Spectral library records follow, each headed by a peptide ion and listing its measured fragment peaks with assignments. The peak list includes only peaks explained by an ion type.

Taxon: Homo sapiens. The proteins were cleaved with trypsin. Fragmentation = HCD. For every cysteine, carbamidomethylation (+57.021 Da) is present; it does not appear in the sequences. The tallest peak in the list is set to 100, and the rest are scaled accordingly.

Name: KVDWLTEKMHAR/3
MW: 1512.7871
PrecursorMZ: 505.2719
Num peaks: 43
110.072 5 immonium H
159.092 36 immonium W
175.120 28 y1
192.112 8 y3^2
211.145 6 b2-NH3
215.104 5 VD internal
228.171 7 b2
246.157 22 y2
257.632 10 y4^2
269.108 6 MH internal
274.120 24 DW-CO internal
302.115 39 DW internal
326.171 12 b3-NH3
343.199 10 b3
366.190 6 y3-NH3
377.197 9 y6-H2O^2
383.216 57 y3
386.203 5 y6^2
401.182 19 VDW internal
415.199 10 DWL internal
436.726 27 b7^2
484.262 11 y8-H2O^2
493.268 30 y8^2
497.230 5 y4-NH3
499.271 8 precursor-H2O^3
499.597 59 precursor-NH3^3
501.284 6 a4
512.257 7 b4-NH3
514.258 100 y4
516.249 6 DWLT internal
529.279 9 b4
577.301 11 y9-H2O^2
586.308 50 y9^2
625.337 9 b5-NH3
626.318 5 b10-NH3^2
643.822 90 y10^2
684.352 12 y11-H2O^2
693.356 66 y11^2
725.400 5 b6-H2O
753.384 5 y6-H2O
771.396 46 y6
855.424 11 b7-NH3
985.528 33 y8
Reliability: 99%

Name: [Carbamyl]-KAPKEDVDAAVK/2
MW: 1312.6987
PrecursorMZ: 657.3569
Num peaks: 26
129.102 100 y1-H2O
130.086 24 y1-NH3
147.113 41 y1
172.108 5 b1
215.150 2 a2
225.135 3 b2-H2O
226.119 8 b2-NH3
243.145 13 b2
246.182 17 y2
297.190 3 APK internal
317.217 3 y3
388.255 12 y4
487.759 8 y9^2
526.257 3 b10-NH3^2
536.289 30 y10^2
571.801 10 y11^2
602.345 5 y6
648.839 12 precursor-NH3^2
684.314 3 PKEDVD internal
717.371 8 y7
828.402 4 y8-H2O
846.413 14 y8
926.466 4 b8
974.516 4 y9
1051.493 4 b10-NH3
1071.567 20 y10
Reliability: 99%